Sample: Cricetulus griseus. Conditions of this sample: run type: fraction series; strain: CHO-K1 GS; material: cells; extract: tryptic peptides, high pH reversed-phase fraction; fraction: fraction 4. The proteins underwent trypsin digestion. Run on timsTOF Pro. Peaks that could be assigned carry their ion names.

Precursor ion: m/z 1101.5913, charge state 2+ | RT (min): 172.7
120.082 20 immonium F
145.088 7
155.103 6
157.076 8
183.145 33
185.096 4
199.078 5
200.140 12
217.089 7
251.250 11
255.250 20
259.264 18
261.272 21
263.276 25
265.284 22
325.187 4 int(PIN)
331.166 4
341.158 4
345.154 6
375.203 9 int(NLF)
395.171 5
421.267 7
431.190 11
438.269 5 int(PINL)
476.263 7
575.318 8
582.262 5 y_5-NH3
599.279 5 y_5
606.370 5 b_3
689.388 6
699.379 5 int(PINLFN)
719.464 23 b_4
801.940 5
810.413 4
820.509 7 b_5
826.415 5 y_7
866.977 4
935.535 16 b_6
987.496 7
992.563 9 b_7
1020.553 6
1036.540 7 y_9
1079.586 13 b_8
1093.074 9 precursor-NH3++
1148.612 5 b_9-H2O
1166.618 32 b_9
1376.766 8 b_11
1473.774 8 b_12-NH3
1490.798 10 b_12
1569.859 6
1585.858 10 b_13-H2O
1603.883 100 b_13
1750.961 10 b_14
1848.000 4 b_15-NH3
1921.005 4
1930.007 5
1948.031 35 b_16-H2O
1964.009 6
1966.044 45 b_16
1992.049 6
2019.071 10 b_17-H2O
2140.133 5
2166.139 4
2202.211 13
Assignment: (+304.21)-STLITDGSSPINLFNTAF (confidence 99%)
Mods: a TMTpro tag on the N-terminus | Formula: C93[13C]7H157N21[15N]2O32 | Mass error: +6.4 ppm | Intensity explained: 56% | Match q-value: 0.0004 | Precursor neutral mass: 2201.168 Da | Peptide ends: one end was not made by the enzyme